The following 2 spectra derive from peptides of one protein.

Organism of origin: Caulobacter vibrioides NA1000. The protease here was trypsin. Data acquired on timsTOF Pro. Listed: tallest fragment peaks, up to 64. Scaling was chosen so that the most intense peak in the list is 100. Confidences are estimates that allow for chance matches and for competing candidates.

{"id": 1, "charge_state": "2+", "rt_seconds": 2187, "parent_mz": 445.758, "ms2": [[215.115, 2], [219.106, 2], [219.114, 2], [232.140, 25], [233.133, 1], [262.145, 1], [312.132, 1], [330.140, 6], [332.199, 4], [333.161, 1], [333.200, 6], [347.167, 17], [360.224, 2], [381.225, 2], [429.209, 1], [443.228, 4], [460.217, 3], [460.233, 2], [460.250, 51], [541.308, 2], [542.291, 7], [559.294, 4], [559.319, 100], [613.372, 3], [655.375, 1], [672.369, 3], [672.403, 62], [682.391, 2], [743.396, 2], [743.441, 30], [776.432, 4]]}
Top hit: FAIVLDGR
Certainty: 99%
Ions assigned: y2-NH3 at 215.12, b2 at 219.11, y2 at 232.14, y3-NH3 at 330.14, b3 at 332.20, y3 at 347.17, y4-NH3 at 443.23, y4 at 460.25, y5-H2O at 541.31, y5-NH3 at 542.29, y5 at 559.32, y6-NH3 at 655.38, y6 at 672.40, y7 at 743.44

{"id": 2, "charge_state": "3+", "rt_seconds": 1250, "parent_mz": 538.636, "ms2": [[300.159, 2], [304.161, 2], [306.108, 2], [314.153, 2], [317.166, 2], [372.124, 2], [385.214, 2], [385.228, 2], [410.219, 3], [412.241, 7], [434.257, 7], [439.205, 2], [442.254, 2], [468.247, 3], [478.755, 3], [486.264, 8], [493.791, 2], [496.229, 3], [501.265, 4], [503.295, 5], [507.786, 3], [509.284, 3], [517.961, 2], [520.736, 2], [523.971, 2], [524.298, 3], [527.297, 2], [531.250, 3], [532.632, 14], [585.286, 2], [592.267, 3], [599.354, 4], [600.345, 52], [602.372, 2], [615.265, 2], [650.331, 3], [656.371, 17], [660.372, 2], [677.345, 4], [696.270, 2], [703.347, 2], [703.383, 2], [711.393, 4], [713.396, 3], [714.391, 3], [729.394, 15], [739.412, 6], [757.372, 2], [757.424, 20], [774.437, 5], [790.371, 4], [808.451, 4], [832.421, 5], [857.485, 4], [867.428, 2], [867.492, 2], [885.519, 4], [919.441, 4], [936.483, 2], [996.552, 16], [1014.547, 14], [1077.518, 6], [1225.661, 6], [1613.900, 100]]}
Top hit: RIDTLGTKEPNITR
Certainty: 99%
Ions assigned: b3 at 385.21, b8-H2O(2+) at 434.26, b4 at 486.26, y4 at 503.30, b9(2+) at 507.79, prec-H2O(3+) at 532.63, b5 at 599.35, y5 at 600.35, b6 at 656.37, b13-H2O(2+) at 711.39, y6 at 729.39, b7-H2O at 739.41, b7 at 757.42, y7 at 857.49, b8-H2O at 867.49, b8 at 885.52, b9-H2O at 996.55, b9 at 1014.55, b11 at 1225.66, prec at 1613.90

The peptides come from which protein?
Protein translocase subunit SecD (secD, A0A0H3C9Q4).

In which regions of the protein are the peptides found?
RIDTLGTKEPNITR (170-183), FAIVLDGR (300-307).

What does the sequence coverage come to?
Covered residues: 22/532 (4%).